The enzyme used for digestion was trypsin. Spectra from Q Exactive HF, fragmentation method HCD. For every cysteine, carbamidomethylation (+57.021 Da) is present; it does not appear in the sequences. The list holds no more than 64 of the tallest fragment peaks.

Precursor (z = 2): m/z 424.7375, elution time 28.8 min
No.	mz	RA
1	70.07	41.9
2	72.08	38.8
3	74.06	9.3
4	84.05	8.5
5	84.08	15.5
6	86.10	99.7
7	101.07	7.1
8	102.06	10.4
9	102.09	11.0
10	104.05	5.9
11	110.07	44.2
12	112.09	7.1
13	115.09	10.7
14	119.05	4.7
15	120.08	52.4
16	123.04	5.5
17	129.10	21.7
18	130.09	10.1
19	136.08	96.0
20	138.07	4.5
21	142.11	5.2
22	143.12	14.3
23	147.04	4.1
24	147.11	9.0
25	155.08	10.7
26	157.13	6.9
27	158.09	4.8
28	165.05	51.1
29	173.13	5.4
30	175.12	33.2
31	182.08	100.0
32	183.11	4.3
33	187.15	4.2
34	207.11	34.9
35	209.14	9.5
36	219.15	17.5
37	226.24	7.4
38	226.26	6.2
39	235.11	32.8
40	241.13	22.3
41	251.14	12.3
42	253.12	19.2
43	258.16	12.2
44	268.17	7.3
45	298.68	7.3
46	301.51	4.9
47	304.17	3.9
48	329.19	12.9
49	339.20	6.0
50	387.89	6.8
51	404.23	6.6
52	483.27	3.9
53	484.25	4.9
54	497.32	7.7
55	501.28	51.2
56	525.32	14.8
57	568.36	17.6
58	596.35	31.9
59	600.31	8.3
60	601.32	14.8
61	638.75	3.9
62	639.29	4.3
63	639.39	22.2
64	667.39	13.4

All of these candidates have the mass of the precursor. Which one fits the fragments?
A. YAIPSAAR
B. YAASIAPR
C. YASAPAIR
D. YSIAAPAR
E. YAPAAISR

Answer: A

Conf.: good
Ions assigned: 86.10: immonium L/I, 136.08: immonium Y, 501.28: y5, 70.07: immonium P, 207.11: a2, 175.12: y1, 235.11: b2, 596.35: y6-H2O, 667.39: y7-H2O, 251.14: y5^2, 298.68: y6-H2O^2, 112.09: immonium R-NH3, 404.23: y4, 484.25: y5-NH3, 158.09: y1-NH3, 483.27: y5-H2O